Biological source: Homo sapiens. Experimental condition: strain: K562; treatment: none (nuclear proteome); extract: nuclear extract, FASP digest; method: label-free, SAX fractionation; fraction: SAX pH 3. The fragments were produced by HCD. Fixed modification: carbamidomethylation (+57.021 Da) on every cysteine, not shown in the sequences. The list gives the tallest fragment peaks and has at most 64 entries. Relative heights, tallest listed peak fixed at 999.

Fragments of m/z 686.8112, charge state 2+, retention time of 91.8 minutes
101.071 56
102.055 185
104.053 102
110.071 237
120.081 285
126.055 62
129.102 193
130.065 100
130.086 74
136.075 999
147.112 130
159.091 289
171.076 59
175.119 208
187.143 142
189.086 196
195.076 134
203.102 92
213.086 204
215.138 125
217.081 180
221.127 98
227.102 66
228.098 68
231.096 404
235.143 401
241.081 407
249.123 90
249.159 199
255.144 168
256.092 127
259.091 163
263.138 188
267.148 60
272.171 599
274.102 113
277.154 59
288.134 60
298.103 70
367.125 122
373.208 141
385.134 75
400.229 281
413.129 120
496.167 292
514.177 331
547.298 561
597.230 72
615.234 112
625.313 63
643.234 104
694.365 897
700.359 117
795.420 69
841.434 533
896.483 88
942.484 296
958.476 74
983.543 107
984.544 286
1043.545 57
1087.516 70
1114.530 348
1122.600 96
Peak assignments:
ion	m/z
y1+	175.119
y2+	272.171
y3+	400.229
y4+	547.298
y5+	694.365
y6+	841.434
y7+	942.484
y9+	1114.530
b2+	259.091
y2-NH3+	255.144
b2-H2O+	241.081
b3-H2O+	298.103
b4-H2O+	413.129
b5-H2O+	514.177
a1+	102.055
a2+	231.096
int DT-CO	189.086
int DT	217.081
int TF-CO	221.127
int TF	249.123
int GDT-H2O	256.092
int GDT	274.102
immonium Q	101.071
immonium F	120.081
Proposed peptide: EEGDTFFFQPR (99%)
Mods: none
Precursor error: -1.2 ppm
Share of listed intensity explained: 53%
Organism: Homo sapiens